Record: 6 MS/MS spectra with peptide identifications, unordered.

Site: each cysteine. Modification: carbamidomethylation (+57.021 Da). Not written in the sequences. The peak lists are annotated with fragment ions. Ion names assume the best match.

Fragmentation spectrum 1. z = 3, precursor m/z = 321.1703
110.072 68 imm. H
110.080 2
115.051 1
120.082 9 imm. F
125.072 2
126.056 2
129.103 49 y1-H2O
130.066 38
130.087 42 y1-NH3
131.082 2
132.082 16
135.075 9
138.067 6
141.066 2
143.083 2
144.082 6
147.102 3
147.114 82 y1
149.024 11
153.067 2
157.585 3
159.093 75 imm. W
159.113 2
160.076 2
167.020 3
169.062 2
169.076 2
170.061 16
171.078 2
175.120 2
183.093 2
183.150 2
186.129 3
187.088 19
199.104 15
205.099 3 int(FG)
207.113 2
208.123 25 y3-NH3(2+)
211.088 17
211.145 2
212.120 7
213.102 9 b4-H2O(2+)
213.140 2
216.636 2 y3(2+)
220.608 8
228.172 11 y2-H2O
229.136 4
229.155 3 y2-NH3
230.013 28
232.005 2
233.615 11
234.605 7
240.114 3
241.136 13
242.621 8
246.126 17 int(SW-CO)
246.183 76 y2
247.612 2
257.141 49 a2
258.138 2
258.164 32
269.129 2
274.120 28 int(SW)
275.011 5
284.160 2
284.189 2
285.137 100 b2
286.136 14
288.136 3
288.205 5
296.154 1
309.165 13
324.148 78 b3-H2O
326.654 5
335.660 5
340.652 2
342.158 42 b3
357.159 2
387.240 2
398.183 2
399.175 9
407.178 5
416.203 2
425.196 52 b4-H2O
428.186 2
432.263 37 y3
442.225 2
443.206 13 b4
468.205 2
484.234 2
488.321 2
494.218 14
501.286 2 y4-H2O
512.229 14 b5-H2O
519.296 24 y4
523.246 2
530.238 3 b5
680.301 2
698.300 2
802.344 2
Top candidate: HFGTSWVK
Match confidence: 0.99
Other possibilities: none

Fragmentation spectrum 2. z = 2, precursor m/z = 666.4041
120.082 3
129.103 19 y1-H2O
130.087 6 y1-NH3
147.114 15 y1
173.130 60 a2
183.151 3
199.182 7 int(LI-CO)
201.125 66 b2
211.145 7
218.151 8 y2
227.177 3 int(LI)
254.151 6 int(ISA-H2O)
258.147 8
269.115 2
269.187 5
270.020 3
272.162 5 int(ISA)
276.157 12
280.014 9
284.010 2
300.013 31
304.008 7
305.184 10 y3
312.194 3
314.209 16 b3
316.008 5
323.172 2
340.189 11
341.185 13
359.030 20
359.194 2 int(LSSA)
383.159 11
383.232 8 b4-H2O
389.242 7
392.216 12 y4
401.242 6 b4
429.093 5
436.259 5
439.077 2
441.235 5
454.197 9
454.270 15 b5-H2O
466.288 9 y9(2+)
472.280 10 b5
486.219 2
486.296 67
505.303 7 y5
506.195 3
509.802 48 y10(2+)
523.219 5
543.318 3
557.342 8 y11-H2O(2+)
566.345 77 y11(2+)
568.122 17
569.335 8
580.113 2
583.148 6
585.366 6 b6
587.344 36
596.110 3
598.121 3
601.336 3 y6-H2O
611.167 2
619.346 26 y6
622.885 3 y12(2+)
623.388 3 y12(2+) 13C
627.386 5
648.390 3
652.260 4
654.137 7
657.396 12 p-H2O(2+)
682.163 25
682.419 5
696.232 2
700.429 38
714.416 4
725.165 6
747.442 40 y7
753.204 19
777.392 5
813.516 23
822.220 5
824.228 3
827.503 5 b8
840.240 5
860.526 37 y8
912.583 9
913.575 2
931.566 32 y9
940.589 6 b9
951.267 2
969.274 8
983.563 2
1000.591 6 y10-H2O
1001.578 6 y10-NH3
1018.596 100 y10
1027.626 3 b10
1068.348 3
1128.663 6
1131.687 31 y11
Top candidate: SLISALKNLSSAK
Match confidence: 0.99
Other possibilities: none

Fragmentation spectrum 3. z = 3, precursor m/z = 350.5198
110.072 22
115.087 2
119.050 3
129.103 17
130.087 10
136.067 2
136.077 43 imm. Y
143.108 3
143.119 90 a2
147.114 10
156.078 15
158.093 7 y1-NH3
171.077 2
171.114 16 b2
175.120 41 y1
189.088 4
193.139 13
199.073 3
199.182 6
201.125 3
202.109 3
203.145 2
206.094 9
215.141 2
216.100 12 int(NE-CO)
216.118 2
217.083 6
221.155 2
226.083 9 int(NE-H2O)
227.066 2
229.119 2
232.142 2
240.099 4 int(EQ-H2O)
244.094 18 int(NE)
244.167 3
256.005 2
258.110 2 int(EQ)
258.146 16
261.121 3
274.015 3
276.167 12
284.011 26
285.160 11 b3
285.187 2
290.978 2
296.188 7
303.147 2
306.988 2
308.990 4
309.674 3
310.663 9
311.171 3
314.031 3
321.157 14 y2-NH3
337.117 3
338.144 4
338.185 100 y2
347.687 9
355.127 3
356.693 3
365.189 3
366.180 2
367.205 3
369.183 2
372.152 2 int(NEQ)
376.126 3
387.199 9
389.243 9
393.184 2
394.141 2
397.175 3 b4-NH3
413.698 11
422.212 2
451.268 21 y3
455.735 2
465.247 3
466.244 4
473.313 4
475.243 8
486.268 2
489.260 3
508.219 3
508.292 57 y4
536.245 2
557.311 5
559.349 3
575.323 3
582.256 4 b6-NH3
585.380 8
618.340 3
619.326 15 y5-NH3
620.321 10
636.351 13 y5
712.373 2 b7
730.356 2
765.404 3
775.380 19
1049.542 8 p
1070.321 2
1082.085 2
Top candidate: GINEQGLYR
Match confidence: 0.99
Other possibilities: none

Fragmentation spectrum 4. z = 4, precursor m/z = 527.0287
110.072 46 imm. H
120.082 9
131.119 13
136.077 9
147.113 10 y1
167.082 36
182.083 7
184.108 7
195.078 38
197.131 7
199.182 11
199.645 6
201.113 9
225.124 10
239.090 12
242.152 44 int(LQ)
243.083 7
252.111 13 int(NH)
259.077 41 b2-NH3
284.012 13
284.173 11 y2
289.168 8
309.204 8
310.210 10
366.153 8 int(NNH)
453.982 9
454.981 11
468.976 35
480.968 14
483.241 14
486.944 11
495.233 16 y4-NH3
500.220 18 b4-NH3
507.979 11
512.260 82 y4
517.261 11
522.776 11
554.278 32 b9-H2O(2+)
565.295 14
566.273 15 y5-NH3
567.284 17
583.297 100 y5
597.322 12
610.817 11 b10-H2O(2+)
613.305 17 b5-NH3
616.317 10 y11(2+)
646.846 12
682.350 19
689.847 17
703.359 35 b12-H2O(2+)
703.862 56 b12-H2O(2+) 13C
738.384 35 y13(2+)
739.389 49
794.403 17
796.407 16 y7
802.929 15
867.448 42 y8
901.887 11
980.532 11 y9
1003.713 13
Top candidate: QM[Oxidation]LQLLMNHLANVANNHK
Match confidence: 0.95
Other possibilities: none

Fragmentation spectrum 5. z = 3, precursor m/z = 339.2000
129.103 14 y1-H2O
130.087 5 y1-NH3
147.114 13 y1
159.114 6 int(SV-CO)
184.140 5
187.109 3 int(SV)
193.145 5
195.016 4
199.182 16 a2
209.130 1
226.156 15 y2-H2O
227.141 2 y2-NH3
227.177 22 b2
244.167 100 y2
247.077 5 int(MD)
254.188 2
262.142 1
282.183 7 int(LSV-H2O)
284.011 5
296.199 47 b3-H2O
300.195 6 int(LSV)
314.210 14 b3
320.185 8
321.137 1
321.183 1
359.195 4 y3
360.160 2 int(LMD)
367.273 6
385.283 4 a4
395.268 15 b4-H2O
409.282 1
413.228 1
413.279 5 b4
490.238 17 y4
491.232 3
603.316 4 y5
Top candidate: LLSVLMDPK
Match confidence: 0.90
Other possibilities: none

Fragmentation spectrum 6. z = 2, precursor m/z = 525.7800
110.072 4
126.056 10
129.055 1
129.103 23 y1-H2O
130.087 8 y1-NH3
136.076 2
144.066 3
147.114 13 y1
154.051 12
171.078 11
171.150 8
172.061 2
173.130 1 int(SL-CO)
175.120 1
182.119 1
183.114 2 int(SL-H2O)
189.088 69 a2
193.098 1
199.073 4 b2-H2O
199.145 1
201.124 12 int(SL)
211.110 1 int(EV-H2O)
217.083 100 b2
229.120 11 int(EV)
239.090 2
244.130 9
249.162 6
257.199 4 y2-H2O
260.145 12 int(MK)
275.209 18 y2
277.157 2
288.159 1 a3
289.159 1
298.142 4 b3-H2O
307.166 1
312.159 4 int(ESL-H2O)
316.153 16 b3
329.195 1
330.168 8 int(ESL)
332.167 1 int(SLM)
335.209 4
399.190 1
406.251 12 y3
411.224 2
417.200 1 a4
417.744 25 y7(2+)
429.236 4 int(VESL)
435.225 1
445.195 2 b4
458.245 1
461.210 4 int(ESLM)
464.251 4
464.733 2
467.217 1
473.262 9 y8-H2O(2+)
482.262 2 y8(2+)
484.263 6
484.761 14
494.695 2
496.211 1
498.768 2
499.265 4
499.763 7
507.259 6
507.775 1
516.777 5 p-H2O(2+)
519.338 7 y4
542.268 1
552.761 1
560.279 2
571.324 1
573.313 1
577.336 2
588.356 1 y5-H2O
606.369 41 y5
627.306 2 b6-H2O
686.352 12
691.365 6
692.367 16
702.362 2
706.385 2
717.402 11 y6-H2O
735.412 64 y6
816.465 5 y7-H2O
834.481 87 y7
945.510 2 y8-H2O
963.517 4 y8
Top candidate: SEVESLMKK
Match confidence: 0.90
Other possibilities: none

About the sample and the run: The sample was taken from Homo sapiens. Protein cleavage by trypsin. The data were collected using HCD fragmentation.